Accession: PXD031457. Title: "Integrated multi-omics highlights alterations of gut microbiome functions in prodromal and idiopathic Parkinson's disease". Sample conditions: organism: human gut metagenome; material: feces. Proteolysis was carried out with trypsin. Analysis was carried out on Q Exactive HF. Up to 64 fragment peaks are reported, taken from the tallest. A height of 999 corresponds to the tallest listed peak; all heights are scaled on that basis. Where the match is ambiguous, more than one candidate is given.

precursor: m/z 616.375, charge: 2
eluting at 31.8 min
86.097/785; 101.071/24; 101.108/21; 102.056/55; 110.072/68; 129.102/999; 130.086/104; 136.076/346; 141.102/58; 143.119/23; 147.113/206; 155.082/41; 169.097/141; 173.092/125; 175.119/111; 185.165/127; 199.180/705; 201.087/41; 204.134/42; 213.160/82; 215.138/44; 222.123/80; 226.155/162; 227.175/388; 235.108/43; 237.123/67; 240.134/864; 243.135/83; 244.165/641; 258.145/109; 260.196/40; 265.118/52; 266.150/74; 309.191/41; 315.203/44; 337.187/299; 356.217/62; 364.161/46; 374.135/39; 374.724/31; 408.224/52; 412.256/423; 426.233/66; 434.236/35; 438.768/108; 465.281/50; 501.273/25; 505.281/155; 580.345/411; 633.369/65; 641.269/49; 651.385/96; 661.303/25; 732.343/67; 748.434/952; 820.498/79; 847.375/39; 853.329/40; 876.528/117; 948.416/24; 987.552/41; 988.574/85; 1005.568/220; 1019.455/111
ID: IIEKPAPAPAPK
Assignment confidence: high, 99%
Share of listed intensity explained: 80%; Bond coverage: 9 of 11; Observed mass: 1230.735 Da; Residues whose order the peaks leave open: P7-A8
Fragment assignments:
y1 +K	147.113
y2 +P	244.165
y3 +A	315.203
y4 +P	412.256
y6 +PA	580.345
y7 +A	651.385
y8 +P	748.434
y8 2+	374.724
y9 +K	876.528
y9 2+	438.768
y10 +E	1005.568
b2 +II	227.175
b3 +E	356.217
b8	820.498
b10 +PA	988.574
y1-H2O	129.102
y1-NH3	130.086
y2-H2O	226.155
y10-H2O	987.552
a2	199.180
int. PA-CO	141.102
int. PA	169.097
int. IE-CO	215.138
int. APA	240.134
int. IE	243.135
int. EK	258.145
int. PAP	266.150
int. PAPA	337.187
int. EKPA	426.233
int. PAPAP	434.236
imm L/I	86.097
imm K	101.108
imm E	102.056